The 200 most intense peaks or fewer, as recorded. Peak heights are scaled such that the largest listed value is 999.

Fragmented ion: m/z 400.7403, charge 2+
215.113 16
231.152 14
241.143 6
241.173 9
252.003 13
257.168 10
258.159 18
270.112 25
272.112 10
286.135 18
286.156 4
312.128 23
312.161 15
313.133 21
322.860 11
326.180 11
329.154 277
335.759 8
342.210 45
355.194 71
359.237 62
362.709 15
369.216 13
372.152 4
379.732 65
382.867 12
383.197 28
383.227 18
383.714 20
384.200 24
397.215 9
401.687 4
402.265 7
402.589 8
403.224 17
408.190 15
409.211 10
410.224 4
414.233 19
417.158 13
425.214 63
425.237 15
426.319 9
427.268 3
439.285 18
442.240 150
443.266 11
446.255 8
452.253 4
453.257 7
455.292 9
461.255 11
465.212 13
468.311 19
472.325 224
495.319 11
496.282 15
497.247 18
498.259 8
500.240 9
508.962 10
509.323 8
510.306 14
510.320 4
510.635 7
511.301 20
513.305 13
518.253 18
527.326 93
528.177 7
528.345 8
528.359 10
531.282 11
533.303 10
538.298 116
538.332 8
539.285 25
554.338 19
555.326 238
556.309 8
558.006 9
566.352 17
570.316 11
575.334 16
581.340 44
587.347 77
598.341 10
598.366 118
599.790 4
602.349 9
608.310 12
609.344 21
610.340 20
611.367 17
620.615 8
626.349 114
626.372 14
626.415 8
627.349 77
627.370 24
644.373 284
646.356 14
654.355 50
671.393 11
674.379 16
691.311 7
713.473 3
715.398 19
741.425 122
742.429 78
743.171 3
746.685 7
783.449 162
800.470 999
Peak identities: 359.237 y3; 472.325 y4; 587.347 y5; 644.373 y6; 329.154 b3; 442.240 b4; 555.326 b5; 626.372 b6; 342.210 y3-NH3; 455.292 y4-NH3; 570.316 y5-NH3; 312.128 b3-NH3; 425.214 b4-NH3; 538.298 b5-NH3; 609.344 b6-NH3; 527.326 a5; 598.366 a6; 800.470 p
Rank 1: RGDLLAR (99%)
Mods: none | Elemental formula: C33H61N13O10 | Precursor error: -0.5 ppm | Cleavages seen: 6 of 6 | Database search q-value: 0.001 | Organism: Caulobacter vibrioides | Stretches of unproven order: none

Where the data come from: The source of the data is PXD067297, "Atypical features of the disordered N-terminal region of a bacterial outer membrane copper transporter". Taxon: Caulobacter vibrioides NA1000. Sample details: strain: NA1000; medium: PYE. Enzymatic digestion was performed using trypsin. The mass spectrometer used for acquisition was timsTOF Pro.